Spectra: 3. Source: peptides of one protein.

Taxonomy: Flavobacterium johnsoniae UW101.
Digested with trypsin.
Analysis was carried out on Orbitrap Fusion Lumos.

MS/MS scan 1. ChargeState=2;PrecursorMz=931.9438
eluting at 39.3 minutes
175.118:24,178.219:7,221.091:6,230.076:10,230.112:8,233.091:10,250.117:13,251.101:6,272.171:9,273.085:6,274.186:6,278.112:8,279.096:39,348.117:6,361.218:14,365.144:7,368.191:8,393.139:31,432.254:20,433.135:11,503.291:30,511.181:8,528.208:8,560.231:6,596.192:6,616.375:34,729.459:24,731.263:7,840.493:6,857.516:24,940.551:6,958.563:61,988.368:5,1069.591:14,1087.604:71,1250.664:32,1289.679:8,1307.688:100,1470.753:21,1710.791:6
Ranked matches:
#1 YDNYGYETQILAASVR (prob. 99%)
Assignments: 1307.688 y_12; 1087.604 y_10; 958.563 y_9; 279.096 b_2; 616.375 y_6; 1250.664 y_11; 393.139 b_3; 503.291 y_5; 857.516 y_8; 175.118 y_1; 729.459 y_7; 1470.753 y_13; 432.254 y_4; 361.218 y_3; 1069.591 y_10-H2O; 250.117 NY-CO internal; 230.076 DN internal; 230.112 TQ internal; 1289.679 y_12-H2O; 278.112 NY internal; 365.144 a_3; 274.186 y_2; 251.101 a_2; 221.091 YG internal; 596.192 b_5-NH3; 940.551 y_9-H2O; 840.493 y_8-NH3; 988.368 b_8-H2O

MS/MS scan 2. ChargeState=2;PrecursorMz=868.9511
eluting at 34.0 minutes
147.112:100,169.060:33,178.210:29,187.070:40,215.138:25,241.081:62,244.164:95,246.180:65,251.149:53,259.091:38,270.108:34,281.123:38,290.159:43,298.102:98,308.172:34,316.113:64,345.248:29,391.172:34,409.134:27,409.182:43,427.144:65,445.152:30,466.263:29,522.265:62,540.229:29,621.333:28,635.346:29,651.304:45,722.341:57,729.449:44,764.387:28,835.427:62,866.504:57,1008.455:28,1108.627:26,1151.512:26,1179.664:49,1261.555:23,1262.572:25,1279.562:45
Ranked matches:
#1 EGEELAELHE[Methyl]QIVVK (prob. 90%)
Assignments: 147.112 y_1; 298.102 b_3-H2O; 246.180 y_2; 427.144 b_4-H2O; 316.113 b_3; 241.081 EE-H2O internal; 522.265 LHE[Methyl]Q internal; 866.504 y_7; 251.149 LH internal; 1179.664 y_10; 1279.562 b_11; 729.449 y_6; 409.182 HE[Methyl]Q internal; 187.070 b_2; 259.091 EE internal; 281.123 HE[Methyl] internal; 391.172 HE[Methyl]Q-H2O internal; 169.060 b_2-H2O; 445.152 b_4; 540.229 b_5-H2O; 345.248 y_3; 1008.455 b_9; 1151.512 b_10; 1108.627 y_9; 1261.555 b_11-H2O

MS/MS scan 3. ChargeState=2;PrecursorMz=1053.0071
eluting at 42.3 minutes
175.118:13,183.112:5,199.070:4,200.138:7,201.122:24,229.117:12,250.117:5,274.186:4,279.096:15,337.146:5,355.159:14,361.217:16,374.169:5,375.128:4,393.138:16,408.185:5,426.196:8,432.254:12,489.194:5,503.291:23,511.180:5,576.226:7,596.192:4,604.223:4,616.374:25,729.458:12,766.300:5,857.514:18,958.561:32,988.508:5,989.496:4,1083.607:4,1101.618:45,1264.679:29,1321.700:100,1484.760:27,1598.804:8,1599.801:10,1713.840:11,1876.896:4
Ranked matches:
#1 EVYDNYGYE[Methyl]TQILAASVR (prob. 90%)
Assignments: 1321.700 y_12; 1101.618 y_10; 958.561 y_9; 1264.679 y_11; 1484.760 y_13; 616.374 y_6; 201.122 a_2; 503.291 y_5; 857.514 y_8; 393.138 YDN internal; 361.217 y_3; 279.096 YD internal; 175.118 y_1; 229.117 b_2; 729.458 y_7; 432.254 y_4; 1713.840 y_15; 1599.801 y_14 M+1; 1598.804 y_14; 374.169 b_3-H2O; 489.194 b_4-H2O; 766.300 b_6-H2O; 274.186 y_2; 1083.607 y_10-H2O; 1876.896 y_16; 604.223 b_5-NH3

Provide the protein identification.
Probable transaldolase (tal, A5FB46).

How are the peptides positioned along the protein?
EGEELAELHEQIVVK (73-87), EVYDNYGYETQILAASVR (153-170), YDNYGYETQILAASVR (155-170).

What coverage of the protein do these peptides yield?
33 of its 218 residues (15%).